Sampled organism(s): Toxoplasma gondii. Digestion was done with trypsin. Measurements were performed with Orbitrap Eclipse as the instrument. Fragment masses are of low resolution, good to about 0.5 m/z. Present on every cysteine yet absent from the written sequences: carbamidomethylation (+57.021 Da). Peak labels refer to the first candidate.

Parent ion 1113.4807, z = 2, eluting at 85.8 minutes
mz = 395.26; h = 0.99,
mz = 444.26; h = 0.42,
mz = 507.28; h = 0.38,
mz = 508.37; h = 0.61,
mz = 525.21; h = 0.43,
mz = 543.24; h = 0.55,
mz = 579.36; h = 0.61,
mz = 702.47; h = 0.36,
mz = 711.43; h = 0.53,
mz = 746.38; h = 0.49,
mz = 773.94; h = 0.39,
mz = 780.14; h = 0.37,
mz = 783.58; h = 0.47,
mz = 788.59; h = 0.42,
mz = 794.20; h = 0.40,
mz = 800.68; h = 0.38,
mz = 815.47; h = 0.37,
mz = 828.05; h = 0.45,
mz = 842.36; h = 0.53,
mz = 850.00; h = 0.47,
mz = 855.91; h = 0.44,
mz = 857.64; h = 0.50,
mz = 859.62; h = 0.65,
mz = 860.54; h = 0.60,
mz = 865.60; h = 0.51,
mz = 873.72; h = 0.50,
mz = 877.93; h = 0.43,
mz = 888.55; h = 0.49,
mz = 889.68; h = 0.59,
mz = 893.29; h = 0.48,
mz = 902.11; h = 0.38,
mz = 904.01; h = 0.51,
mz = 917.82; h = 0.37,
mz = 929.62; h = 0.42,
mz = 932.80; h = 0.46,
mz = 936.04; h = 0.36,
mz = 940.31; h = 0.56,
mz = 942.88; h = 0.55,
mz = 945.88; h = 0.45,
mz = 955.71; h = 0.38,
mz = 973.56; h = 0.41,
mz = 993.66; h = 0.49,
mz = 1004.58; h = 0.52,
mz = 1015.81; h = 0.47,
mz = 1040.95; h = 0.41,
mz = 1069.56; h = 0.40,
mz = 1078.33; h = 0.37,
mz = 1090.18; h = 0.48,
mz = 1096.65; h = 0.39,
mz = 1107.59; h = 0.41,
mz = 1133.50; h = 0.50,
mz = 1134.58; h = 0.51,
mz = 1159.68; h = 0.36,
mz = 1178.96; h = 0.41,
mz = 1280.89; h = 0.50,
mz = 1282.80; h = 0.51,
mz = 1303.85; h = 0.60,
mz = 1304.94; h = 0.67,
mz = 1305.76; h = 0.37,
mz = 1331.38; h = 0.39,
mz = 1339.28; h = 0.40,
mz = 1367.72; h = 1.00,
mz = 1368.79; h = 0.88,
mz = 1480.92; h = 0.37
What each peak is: 395.26: y3 | 508.37: y4 | 579.36: y5 | 889.68: y7 | 1004.58: y8 | 1133.50: y9 | 1367.72: y11 | 1480.92: y12 | 746.38: b8 | 543.24: b6-NH3 | 842.36: b9-NH3 | 1368.79: y11 isotope
Ranking:
1. ADSNGDGEISFEDFYAIM(+15.99)TK, probability 99%
Modifications: oxidation on M18; Elemental formula: C96H140N22O37S; Calculated mass: 2224.9470 Da; Precursor mass error: -0.1 ppm; Explained intensity: 25%; Residues whose order the peaks leave open: A1-E8, S10-F11, F14-Y15, M18-K20